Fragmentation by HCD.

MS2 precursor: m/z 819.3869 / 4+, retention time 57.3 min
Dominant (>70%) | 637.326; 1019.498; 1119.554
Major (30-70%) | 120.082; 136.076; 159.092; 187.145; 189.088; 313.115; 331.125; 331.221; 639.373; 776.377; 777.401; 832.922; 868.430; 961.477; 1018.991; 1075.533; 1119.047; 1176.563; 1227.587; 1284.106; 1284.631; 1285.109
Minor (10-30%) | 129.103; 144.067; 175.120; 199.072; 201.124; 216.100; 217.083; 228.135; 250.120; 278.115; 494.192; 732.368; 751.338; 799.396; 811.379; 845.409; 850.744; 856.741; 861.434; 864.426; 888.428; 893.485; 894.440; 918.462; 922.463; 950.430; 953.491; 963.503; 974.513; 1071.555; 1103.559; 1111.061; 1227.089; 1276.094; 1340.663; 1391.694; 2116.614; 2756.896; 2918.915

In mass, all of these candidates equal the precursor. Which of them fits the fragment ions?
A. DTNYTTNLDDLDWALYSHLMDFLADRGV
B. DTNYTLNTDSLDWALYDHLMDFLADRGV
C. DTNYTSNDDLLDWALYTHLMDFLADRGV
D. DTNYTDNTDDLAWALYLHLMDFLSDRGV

B, i.e. DTNYTLNTDSLDWALYDHLMDFLADRGV. b and y ions matched in the spectrum: 7 for A, 15 for B, 6 for C and 4 for D.

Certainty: 0.90
Labelled peaks:
- imm. F, 120.08
- imm. Y, 136.08
- imm. W, 159.09
- a2+, 189.09
- b2-H2O+, 199.07
- int. SL, 201.12
- int. TN, 216.10
- b2+, 217.08
- int. LN, 228.14
- int. NY-CO, 250.12
- int. NY, 278.12
- b3-H2O+, 313.12
- b3+, 331.13
- b4+, 494.19
- y11++, 637.33
- y13++, 776.38
- y14++, 832.92
- y15++, 868.43
- y16++, 961.48
- y17++, 1018.99
- y17++ 13C, 1019.50
- y18++, 1075.53
- y19++, 1119.05
- y10-NH3+, 1119.55
- y20++, 1176.56
- y21++, 1227.09
- y21++ 13C, 1227.59
- y22++, 1284.11
- y23++, 1340.66